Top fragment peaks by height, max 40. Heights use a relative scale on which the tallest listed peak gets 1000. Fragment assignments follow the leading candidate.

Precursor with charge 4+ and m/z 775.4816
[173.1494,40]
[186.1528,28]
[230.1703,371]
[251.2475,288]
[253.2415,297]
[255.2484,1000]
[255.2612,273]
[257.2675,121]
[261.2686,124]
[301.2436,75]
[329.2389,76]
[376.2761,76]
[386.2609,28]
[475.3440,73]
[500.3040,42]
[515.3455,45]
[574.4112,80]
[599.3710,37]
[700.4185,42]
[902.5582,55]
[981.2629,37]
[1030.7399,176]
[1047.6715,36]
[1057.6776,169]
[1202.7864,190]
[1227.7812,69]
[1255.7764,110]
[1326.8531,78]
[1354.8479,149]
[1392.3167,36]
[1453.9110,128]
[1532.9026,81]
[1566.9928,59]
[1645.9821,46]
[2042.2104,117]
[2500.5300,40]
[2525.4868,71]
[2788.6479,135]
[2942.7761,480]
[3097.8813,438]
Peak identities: y1 = 376.2761 | y2 = 475.3440 | y3 = 574.4112 | y5 = 1030.7399 | y7 = 1202.7864 | y10 = 1532.9026 | y11 = 1645.9821 | y15 = 2042.2104 | y17 = 2500.5300 | b1 = 329.2389 | b2 = 386.2609 | b3 = 500.3040 | b4 = 599.3710 | b5 = 700.4185 | b6 = 1057.6776 | b8 = 1255.7764 | b9 = 1354.8479 | b10 = 1453.9110 | b11 = 1566.9928 | b18 = 2525.4868 | a1 = 301.2436 | a8 = 1227.7812 | a9 = 1326.8531 | whole tag = 230.1703
Top candidate: (+229.16)-VGNVTK(+229.16)PTVVISQDGDK(+229.16)VVVK(+229.16), probability 99%
Mods: a TMT 6/10/11-plex tag on the N-terminus, a TMT 6/10/11-plex tag on K6, a TMT 6/10/11-plex tag on K17 and a TMT 6/10/11-plex tag on K21
Formula: C128[13C]16H248N30[15N]4O39
Error: +2.8 ppm
Explained intensity: 41%
Backbone bonds with an ion: 15 of 20
Protein's organism: Cyprinodon variegatus
Precursor neutral mass: 3097.897 Da
Residues whose order the peaks leave open: P7-T8, S12-D14, G15-D16, K17-V18

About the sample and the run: Sample: Cyprinodon variegatus. The sample: run type: fraction series; material: liver; sex: male; TMT mix: 5 ethinyl estradiol 100 ng/L pools and 5 solvent control (DMSO) pools; time: 7 days exposure. Digestion protease: trypsin. What were the spectra measured on? LTQ Orbitrap Elite.